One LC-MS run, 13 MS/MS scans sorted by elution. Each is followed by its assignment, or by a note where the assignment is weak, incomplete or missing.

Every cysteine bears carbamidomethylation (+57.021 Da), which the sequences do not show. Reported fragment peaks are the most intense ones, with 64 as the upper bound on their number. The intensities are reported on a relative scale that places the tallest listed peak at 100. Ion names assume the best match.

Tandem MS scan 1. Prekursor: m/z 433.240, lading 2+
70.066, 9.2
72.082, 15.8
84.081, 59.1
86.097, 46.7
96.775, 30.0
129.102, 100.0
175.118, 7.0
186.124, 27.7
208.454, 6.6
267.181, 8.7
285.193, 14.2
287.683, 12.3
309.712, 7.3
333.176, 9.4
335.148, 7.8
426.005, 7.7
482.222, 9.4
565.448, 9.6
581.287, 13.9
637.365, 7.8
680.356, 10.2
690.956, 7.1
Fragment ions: y1 = 175.118; y2 = 335.148; y3 = 482.222; y4 = 581.287; y5 = 680.356; b2 = 186.124; b3 = 285.193; b3-H2O = 267.181; immonium V = 72.082; immonium K-NH3 = 84.081
Top hit: GKVVFCR
Match probability: 99%
Intensity explained: 41%; Protein: Phosphoglycerate kinase (pgk, P40924)

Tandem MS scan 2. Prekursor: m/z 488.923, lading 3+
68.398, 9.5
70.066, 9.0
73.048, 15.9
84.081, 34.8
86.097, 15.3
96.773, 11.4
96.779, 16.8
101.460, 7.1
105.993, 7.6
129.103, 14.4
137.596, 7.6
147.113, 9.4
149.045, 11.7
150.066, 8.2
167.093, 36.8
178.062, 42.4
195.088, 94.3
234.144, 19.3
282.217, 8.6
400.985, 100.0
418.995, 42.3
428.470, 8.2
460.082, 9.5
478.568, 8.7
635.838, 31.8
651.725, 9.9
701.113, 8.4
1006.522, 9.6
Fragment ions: y1 = 147.113; y2 = 234.144; y12^2 = 635.838; b2 = 195.088; y1-H2O = 129.103; a2 = 167.093; immonium P = 70.066; immonium K-NH3 = 84.081; immonium L/I = 86.097
Top hit: GHPGAQIRDDALSK
Match probability: 60%
Runners-up: other (confidence 40%)

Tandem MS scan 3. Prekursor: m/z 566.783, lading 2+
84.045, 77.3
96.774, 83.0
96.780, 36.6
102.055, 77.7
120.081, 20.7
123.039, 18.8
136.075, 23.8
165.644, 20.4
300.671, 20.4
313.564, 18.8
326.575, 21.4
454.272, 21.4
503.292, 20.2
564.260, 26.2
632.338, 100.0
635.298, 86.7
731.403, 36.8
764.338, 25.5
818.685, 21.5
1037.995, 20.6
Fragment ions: y4 = 503.292; y5 = 632.338; y6 = 731.403; immonium E-H2O = 84.045; immonium E = 102.055
Top hit: ASENVETNIR
Match probability: 90%
Intensity explained: 40%; Protein: Polyisoprenyl-teichoic acid--peptidoglycan teichoic acid transferase TagV (tagV, P96499)

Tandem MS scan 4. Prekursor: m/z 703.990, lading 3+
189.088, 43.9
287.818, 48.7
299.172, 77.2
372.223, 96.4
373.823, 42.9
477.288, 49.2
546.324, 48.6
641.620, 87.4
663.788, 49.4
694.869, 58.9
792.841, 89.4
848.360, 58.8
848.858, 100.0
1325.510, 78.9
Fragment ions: y3 = 372.223; y12^2 = 792.841; b3 = 299.172; y13-NH3^2 = 848.360; y13-NH3^2 isotope = 848.858
Top hit: GIQVQCVECDYKEEPQK
Match probability: 60%
Runners-up: other (confidence 40%)

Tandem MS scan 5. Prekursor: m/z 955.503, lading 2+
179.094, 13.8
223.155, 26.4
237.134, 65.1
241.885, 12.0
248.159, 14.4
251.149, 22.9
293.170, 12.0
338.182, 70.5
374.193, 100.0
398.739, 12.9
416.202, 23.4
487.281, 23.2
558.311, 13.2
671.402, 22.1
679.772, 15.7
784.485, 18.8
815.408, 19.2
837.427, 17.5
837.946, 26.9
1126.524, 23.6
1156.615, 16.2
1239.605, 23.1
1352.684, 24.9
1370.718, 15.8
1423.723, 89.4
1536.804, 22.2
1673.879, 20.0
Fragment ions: y2 = 248.159; y10 = 1126.524; y11 = 1239.605; y12 = 1352.684; y13 = 1423.723; y14 = 1536.804; y15 = 1673.879; y15^2 = 837.427; b2 = 237.134; b3 = 374.193; b4 = 487.281; b5 = 558.311; b6 = 671.402; b7 = 784.485; b13 = 1370.718; int HI-CO = 223.155; int HI = 251.149
Top hit: VHHIALLTDDIAAEYTK
Match probability: 99%
Intensity explained: 71%; Protein: Uncharacterized protein YwbC (ywbC, P39586)

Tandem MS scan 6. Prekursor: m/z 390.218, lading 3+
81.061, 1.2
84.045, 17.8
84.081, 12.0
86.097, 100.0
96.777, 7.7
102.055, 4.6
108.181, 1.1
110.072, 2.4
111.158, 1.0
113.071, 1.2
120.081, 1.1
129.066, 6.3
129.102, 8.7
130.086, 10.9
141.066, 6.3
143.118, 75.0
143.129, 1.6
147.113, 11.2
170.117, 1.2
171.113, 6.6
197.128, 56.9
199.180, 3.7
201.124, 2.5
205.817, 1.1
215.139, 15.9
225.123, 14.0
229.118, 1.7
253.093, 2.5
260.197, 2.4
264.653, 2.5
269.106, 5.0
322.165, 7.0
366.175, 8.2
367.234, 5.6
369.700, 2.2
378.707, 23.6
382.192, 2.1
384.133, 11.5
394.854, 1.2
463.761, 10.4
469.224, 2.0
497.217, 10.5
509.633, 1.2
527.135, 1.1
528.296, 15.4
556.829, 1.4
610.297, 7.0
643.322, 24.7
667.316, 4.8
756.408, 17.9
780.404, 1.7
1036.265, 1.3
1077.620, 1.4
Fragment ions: y1 = 147.113; y2 = 260.197; y4 = 528.296; y4^2 = 264.653; y5 = 643.322; y5^2 = 322.165; y6 = 756.408; y6^2 = 378.707; y8^2 = 463.761; y1-H2O = 129.102; y1-NH3 = 130.086; y6-H2O^2 = 369.700; b2-H2O = 225.123; a1 = 102.055; a2 = 215.139; int LG-CO = 143.118; int LG = 171.113; int ID-CO = 201.124; int ID = 229.118; int DH = 253.093; int HM = 269.106; int IDH = 366.175; int HMI = 382.192; int DHM = 384.133; int IDHM = 497.217; immonium E-H2O = 84.045; immonium K-NH3 = 84.081; immonium L/I = 86.097; immonium H = 110.072
Top hit: ELGIIDHMIK
Match probability: 99%
Intensity explained: 78%; Protein: Acetyl-coenzyme A carboxylase carboxyl transferase subunit alpha (accA, O34847)

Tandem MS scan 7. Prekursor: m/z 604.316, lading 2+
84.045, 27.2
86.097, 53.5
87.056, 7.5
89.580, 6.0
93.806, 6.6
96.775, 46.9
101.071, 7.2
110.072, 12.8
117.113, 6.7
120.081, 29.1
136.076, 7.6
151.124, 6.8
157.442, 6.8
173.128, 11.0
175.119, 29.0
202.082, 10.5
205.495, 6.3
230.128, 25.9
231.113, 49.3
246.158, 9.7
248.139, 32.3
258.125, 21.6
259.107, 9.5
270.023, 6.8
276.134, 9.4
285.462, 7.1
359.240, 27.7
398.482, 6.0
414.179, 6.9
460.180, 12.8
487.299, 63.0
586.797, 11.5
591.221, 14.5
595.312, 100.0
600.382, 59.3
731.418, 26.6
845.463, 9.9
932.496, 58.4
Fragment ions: y1 = 175.119; y2 = 246.158; y3 = 359.240; y4 = 487.299; y5 = 600.382; y6 = 731.418; y7 = 845.463; y8 = 932.496; b2 = 276.134; b2-H2O = 258.125; b2-NH3 = 259.107; b4-NH3 = 460.180; b5-NH3 = 591.221; a1 = 101.071; a2 = 248.139; prec-H2O^2 = 595.312; int SN = 202.082; immonium Q-NH3 = 84.045; immonium L/I = 86.097; immonium N = 87.056; immonium F = 120.081
Top hit: QFSNMLQLAR
Match probability: 99%
Intensity explained: 73%; Protein: Succinate dehydrogenase flavoprotein subunit (sdhA, P08065)

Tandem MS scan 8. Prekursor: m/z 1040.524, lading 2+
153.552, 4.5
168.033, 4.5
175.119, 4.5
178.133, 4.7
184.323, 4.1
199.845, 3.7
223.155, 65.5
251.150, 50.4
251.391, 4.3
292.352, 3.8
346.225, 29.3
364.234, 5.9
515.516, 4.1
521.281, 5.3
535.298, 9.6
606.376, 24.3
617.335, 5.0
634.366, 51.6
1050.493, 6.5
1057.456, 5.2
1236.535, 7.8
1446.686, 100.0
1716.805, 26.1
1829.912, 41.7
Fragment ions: y1 = 175.119; y8 = 1050.493; y12 = 1446.686; y15 = 1716.805; y16 = 1829.912; b2 = 251.150; b3 = 364.234; b5 = 535.298; b6 = 634.366; b3-H2O = 346.225; b6-NH3 = 617.335; a2 = 223.155; a6 = 606.376
Top hit: HILGNVPIADLEENEFNR
Match probability: 90%
Intensity explained: 89%; Protein: Oligopeptide-binding protein AppA (appA, P42061)

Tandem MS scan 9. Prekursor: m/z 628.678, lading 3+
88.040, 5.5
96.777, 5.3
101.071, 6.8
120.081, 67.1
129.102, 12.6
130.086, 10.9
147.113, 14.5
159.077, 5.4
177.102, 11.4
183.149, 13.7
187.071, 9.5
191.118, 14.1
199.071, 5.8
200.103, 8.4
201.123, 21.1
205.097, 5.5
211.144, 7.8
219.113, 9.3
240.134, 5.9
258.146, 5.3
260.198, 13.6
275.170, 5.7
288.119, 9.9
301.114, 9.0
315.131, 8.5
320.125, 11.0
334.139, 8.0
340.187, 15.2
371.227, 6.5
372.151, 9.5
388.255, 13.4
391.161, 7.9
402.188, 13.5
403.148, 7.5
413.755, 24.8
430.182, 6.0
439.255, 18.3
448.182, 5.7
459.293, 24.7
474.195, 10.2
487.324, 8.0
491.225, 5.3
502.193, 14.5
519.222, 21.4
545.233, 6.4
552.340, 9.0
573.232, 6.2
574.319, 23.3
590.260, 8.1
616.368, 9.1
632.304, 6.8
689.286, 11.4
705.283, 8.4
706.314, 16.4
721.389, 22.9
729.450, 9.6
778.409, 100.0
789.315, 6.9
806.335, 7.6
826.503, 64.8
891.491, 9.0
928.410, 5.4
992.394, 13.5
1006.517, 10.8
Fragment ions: y1 = 147.113; y2 = 275.170; y3 = 388.255; y4 = 487.324; y5 = 616.368; y6 = 729.450; y7 = 826.503; y7^2 = 413.755; b7 = 706.314; y1-H2O = 129.102; y1-NH3 = 130.086; y2-NH3 = 258.146; y3-NH3 = 371.227; b7-NH3 = 689.286; b10-NH3 = 928.410; int PAA = 240.134; int PLE = 340.187; int PLEV = 439.255; int PLEVL = 552.340; immonium Q = 101.071; immonium F = 120.081
Top hit: TTNFNAGPAALPLEVLQK
Match probability: 90%
Intensity explained: 39%; Protein: Phosphoserine aminotransferase (serC, P80862)
Looks chimeric with: FADNAADTADIGFDAQLK/3 at m/z 628.30, with b2 = 219.113; y2 = 260.198; b3 = 334.139; b4 = 448.182; y4 = 459.293; b5 = 519.222; y5 = 574.319; b6 = 590.260; b7 = 705.283; y6 = 721.389; y7 = 778.409; b8 = 806.335; y8 = 891.491; b10 = 992.394; y9 = 1006.517

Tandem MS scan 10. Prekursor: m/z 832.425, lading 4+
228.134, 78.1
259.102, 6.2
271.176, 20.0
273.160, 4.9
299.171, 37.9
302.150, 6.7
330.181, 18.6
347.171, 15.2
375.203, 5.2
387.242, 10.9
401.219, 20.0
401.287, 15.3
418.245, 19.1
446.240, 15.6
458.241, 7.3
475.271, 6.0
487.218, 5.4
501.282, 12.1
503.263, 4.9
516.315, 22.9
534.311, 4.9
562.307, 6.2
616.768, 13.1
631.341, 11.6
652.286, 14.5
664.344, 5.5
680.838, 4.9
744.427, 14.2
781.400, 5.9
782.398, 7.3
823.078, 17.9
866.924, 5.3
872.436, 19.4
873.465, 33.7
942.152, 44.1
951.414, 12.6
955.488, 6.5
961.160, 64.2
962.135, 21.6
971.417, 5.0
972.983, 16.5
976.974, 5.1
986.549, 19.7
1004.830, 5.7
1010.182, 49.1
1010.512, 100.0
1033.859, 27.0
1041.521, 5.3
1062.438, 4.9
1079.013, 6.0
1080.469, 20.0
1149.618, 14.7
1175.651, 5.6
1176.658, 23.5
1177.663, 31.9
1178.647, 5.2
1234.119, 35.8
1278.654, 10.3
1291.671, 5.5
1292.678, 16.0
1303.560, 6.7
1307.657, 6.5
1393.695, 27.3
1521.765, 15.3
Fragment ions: y3 = 401.287; y4 = 516.315; y5 = 631.341; y6 = 744.427; y7 = 873.465; y8 = 986.549; y9 = 1149.618; y10 = 1278.654; y11 = 1393.695; y12 = 1521.765; y16^2 = 972.983; y18^2 = 1079.013; y21^2 = 1234.119; y21^3 = 823.078; y22^2 = 1307.657; y24^3 = 942.152; y25^3 = 961.160; y26^3 = 1010.182; y27^3 = 1033.859; b3 = 228.134; b4 = 299.171; b5 = 446.240; b6 = 503.263; y2-NH3 = 271.176; a5 = 418.245; int FGP = 302.150; int GVAF = 375.203; y26^3 isotope = 1010.512
Top hit: AGVAFGPLFPGRPDSAHQKDEYIEIDDLLR
Match probability: 99%
Intensity explained: 66%; Protein: Putative dipeptidase YtjP (ytjP, O34944)

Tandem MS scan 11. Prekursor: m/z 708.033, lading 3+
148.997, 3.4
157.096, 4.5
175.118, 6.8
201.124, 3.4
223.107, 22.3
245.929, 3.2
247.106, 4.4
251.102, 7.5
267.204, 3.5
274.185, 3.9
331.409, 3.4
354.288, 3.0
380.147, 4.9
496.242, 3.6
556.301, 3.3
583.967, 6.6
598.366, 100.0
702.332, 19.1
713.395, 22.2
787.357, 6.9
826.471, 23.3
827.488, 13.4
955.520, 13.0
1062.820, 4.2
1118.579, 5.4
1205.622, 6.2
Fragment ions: y1 = 175.118; y2 = 274.185; y5 = 598.366; y6 = 713.395; y7 = 826.471; y8 = 955.520; y9 = 1118.579; y10 = 1205.622; b7-NH3 = 787.357; int IS = 201.124; int SY-CO = 223.107; int SY = 251.102; int SYE = 380.147
Top hit: QYLNDLGISYEIDPNLVR
Match probability: 90%
Intensity explained: 75%; Protein: Histidine--tRNA ligase (hisS, O32039)

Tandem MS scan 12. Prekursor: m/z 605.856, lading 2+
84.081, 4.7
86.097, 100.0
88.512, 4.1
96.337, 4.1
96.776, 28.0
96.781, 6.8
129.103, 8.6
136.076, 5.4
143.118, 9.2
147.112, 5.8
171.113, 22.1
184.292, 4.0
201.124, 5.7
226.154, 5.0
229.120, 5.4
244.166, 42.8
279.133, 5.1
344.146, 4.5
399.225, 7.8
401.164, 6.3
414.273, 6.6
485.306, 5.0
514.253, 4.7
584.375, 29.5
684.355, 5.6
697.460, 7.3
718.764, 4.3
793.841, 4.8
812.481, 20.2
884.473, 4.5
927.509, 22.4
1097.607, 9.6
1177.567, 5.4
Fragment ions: y1 = 147.112; y2 = 244.166; y4 = 414.273; y5 = 485.306; y6 = 584.375; y7 = 697.460; y8 = 812.481; y9 = 927.509; y11 = 1097.607; b2 = 171.113; b4 = 399.225; b5 = 514.253; y1-H2O = 129.103; y2-H2O = 226.154; a2 = 143.118; int LD-CO = 201.124; int LD = 229.120; int LDD = 344.146; int GLDD = 401.164; immonium K-NH3 = 84.081; immonium L/I = 86.097
Top hit: LGLDDIVAGLPK
Match probability: 99%
Intensity explained: 80%; Protein: Petrobactin-binding protein YclQ (yclQ, P94421)

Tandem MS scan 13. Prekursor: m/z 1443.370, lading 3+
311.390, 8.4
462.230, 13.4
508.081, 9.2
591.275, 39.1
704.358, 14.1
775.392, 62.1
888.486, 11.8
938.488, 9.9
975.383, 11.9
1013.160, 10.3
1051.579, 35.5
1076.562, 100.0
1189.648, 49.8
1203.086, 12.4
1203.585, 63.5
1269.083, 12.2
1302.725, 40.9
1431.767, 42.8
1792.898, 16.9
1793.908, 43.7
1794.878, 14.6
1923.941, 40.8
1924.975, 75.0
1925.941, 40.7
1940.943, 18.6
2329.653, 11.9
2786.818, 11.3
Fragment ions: y4 = 462.230; y5 = 591.275; y6 = 704.358; y7 = 775.392; y8 = 888.486; y10 = 1076.562; y11 = 1189.648; y12 = 1302.725; y13 = 1431.767; y22^2 = 1203.086; b9 = 938.488; b10 = 1051.579; b17 = 1792.898; b18 = 1923.941; b24^2 = 1269.083
Top hit: TTDVTGIIHLPEGVEMVMPGDNTEM[+15.9949]NVELISTIAIEEGTR
Match probability: 90%
Intensity explained: 61%; Protein: Elongation factor Tu (tuf, P33166)

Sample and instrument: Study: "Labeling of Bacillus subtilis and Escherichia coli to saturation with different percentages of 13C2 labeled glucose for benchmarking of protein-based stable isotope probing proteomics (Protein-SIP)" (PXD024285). Species listed for the study: Escherichia coli and Bacillus subtilis subsp. subtilis 6051-HGW. Sample details: strain: ATCC 6051; material: cells; medium: Bacillus minimal medium with glucose; treatment: glucose-2-13C labeling; dose: 0% 13C2 glucose (natural abundance). Cleaved with trypsin. The instrument in this experiment was Q Exactive Plus; ions were fragmented by HCD.